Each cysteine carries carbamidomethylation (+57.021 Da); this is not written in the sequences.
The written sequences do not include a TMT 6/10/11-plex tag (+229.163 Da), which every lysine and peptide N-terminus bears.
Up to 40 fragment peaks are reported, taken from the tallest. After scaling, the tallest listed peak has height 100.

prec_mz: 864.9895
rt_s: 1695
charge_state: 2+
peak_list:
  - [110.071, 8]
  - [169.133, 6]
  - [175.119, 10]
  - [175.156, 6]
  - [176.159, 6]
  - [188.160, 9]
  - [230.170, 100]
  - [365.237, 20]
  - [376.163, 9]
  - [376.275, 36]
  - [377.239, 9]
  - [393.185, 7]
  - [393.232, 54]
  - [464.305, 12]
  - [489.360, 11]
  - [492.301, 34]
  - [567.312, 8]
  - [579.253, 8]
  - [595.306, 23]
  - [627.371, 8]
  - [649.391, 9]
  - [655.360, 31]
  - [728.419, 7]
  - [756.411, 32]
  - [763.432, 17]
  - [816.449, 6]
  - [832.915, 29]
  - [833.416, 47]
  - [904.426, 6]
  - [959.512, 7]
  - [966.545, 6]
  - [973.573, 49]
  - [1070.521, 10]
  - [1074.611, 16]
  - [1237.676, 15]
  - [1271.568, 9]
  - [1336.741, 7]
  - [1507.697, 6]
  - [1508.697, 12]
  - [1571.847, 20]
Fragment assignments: 376.275 = y1, 489.360 = y2, 649.391 = y3, 763.432 = y4, 973.573 = y6, 1074.611 = y7, 1237.676 = y8, 1336.741 = y9, 393.232 = b1, 492.301 = b2, 655.360 = b3, 756.411 = b4, 966.545 = b6, 365.237 = a1, 464.305 = a2, 627.371 = a3, 728.419 = a4, 230.170 = whole tag
Hits:
1. YVYTPLNCLK	confident, 99%
Molecular formula: C75[13C]8H131N15[15N]2O20S | Monoisotopic mass: 1727.9686 Da | Precursor error: -2.4 ppm | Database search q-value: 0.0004 | From protein: Protection of telomeres protein 1 (POT1, P62597) | Measured neutral mass: 1727.964 Da | Residues whose order the peaks leave open: P5-L6

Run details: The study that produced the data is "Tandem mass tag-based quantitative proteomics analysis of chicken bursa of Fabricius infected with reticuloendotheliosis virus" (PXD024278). Biological source: Gallus gallus. The proteins had been digested by trypsin. These are HCD spectra acquired on Q Exactive Plus.